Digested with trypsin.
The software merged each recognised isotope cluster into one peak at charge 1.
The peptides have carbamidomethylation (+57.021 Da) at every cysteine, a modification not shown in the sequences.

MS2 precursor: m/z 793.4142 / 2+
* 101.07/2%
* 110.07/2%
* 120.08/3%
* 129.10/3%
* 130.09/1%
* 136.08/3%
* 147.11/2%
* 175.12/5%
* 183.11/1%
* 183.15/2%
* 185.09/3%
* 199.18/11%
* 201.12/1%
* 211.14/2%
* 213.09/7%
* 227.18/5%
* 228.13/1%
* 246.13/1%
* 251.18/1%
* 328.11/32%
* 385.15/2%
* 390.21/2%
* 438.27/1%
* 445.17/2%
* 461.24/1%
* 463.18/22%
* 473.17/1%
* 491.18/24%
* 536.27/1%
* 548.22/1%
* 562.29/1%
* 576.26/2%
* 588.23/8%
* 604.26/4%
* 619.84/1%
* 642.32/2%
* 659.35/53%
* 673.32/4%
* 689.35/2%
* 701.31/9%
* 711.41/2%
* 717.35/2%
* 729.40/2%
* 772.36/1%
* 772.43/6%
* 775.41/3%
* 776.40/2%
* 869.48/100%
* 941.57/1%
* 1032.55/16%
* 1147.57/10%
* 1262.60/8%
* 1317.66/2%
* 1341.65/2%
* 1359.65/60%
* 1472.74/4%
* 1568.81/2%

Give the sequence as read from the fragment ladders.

Precursor m/z 793.4142 at 2+ works out to 1584.814 Da neutral mass.

Here is the y series, read from the C-terminus and starting from water plus a proton (19.018):
y1 175.12: +156.10 = R
y3 390.21: +215.09 = possibly N + T, or Q + S (order not shown)
y4 461.24: +71.03 = A
y5 562.29: +101.05 = T
y6 659.35: +97.06 = P
y7 772.43: +113.08 = L/I
y8 869.48: +97.05 = P
y9 1032.55: +163.07 = Y
y10 1147.57: +115.02 = D
y11 1262.60: +115.03 = D
y12 1359.65: +97.05 = P
y13 1472.74: +113.09 = L/I
Last y ion to MH+: 113.08 = L/I

With a proton (1.007) as the starting point, the b ladder from the N-terminus reads:
b2 227.18: +226.17 = a mass that would fit L/I + L/I
b? 717.35: +490.17 = an unassigned stretch

Putting the steps together: LLPDDYPLPTA[gap 215.09]R. This is not a full sequence. Read L as L or I.

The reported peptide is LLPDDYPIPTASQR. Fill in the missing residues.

The gap of 215.09 is SQ, calculated 215.091.
Whole peptide: calculated 1584.815 Da, measured 1584.814.

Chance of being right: 99%
Identified fragments:
175.12 → y1
390.21 → y3
461.24 → y4
562.29 → y5
659.35 → y6
772.43 → y7
869.48 → y8
1032.55 → y9
1147.57 → y10
1262.60 → y11
1359.65 → y12
1472.74 → y13
227.18 → b2
717.35 → b6
642.32 → y6-NH3
1341.65 → y12-H2O
536.27 → b5-H2O
199.18 → a2
689.35 → a6
183.15 → int LP-CO
185.09 → int PD-CO
211.14 → int LP
213.09 → int PD
328.11 → int PDD
491.18 → int PDDY
588.23 → int PDDYP
701.31 → int PDDYPI
101.07 → imm. Q
136.08 → imm. Y